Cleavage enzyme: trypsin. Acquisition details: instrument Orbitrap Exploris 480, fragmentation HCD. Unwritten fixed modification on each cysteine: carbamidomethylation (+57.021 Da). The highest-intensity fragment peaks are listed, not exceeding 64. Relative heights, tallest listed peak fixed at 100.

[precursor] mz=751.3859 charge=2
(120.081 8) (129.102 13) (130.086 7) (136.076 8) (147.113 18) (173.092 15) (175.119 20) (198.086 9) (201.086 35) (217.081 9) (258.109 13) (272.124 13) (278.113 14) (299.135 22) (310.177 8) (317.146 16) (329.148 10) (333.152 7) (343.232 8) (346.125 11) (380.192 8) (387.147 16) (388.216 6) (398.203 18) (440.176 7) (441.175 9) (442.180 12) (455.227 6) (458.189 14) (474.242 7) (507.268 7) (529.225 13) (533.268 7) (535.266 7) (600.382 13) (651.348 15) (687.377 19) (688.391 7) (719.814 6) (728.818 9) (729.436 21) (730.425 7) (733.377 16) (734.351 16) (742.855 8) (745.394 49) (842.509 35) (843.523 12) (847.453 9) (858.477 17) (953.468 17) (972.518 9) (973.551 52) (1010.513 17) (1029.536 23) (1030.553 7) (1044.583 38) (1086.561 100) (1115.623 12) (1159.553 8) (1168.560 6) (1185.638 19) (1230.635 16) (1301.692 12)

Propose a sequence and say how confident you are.
1. AEADAAMLETRPVK (prob. 99%)

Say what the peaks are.
147.113 [y1], 343.232 [y3], 600.382 [y5], 729.436 [y6], 842.509 [y7], 973.551 [y8], 1044.583 [y9], 1115.623 [y10], 1230.635 [y11], 1301.692 [y12], 651.348 [y12^2], 201.086 [b2], 272.124 [b3], 387.147 [b4], 458.189 [b5], 529.225 [b6], 1159.553 [b11], 129.102 [y1-H2O], 130.086 [y1-NH3], 440.176 [b5-H2O], 173.092 [a2], 258.109 [internal ADA], 329.148 [internal ADAA]

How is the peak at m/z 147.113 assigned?
The ion y1 accounts for m/z 147.113: the last residue (K), charge 1+.

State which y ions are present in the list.
y1, y3, y5, y6, y7, y8, y9, y10, y11 and y12.